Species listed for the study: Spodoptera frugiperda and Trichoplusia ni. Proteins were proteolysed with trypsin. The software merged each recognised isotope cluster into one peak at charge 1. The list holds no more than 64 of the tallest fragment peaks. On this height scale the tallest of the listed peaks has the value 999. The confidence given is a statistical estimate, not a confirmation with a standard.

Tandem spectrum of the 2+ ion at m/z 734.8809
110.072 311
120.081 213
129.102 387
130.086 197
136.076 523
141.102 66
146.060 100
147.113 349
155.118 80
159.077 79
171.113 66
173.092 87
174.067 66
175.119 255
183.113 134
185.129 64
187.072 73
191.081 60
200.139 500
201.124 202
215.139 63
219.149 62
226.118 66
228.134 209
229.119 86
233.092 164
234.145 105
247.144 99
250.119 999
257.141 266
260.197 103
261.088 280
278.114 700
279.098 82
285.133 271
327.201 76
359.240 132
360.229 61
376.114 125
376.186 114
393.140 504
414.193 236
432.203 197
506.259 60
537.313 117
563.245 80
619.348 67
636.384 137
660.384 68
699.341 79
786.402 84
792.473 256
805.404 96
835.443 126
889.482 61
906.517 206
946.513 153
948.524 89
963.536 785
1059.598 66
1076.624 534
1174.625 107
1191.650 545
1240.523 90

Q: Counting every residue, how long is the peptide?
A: Its length is 13 residues.

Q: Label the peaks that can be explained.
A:
120.08 → imm(F)
129.10 → y1-H2O+
130.09 → y1-NH3+
136.08 → imm(Y)
147.11 → y1+
171.11 → internal LG
201.12 → internal DL-CO
229.12 → internal DL
234.15 → y2+
250.12 → a2+
261.09 → b2-NH3+
278.11 → b2+
279.10 → internal YD
376.11 → b3-NH3+
393.14 → b3+
537.31 → y4+
563.25 → b5+
636.38 → y5+
792.47 → y7+
889.48 → y8-NH3+
906.52 → y8+
946.51 → y9-NH3+
963.54 → y9+
1059.60 → y10-NH3+
1076.62 → y10+
1174.63 → y11-NH3+
1191.65 → y11+

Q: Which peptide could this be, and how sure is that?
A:
#1 NYDLGNGVVRFSK | confident, 99%

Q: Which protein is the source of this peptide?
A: Large ribosomal subunit protein eL6 (LOC118274995, A0A2H1V5B6, Spodoptera frugiperda), residues 30 to 42 (shared; other genes: 1).